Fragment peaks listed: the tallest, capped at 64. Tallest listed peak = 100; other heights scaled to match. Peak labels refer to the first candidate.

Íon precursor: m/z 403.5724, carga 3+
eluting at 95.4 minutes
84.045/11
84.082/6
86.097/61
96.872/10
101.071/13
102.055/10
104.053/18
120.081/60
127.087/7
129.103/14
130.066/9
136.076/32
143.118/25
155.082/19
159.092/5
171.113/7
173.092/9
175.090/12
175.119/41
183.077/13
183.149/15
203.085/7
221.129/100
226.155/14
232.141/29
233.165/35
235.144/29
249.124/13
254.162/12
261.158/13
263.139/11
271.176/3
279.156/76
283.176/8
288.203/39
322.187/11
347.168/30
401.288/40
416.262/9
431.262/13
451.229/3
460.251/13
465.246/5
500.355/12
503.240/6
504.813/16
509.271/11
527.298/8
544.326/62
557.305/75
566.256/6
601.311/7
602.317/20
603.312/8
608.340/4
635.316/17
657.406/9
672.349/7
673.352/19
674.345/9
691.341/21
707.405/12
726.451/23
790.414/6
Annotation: 175.12 y1 +R; 288.20 y2 +L; 401.29 y3 +L; 500.36 y4 +V; 726.45 y6 +PE; 504.81 y9(2+) +GPK; 271.18 y2-NH3; 183.08 b2-H2O; 465.25 b5-H2O; 691.34 b7-H2O; 790.41 b8-H2O; 102.06 a1; 173.09 a2; 283.18 int. GPK; 84.05 imm. E-H2O; 84.08 imm. K-NH3; 86.10 imm. L/I
Top hit: EAGPKPEVLLR
Assignment confidence: very strong, 99%
PTMs: none | Elemental formula: C54H93N15O16 | Calculated mass: 1207.6925 Da | Error: +2.4 ppm | Matched intensity: 25% | Backbone bonds with an ion: 6 of 10 | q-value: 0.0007 | Measured neutral mass: 1207.695 Da

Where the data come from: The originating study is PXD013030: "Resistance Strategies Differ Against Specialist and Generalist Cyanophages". Conditions of this sample: organism: Synechococcus; treatment: cyanophage infection. Protease: trypsin. For these measurements the instrument was Q Exactive and fragmentation was done by HCD.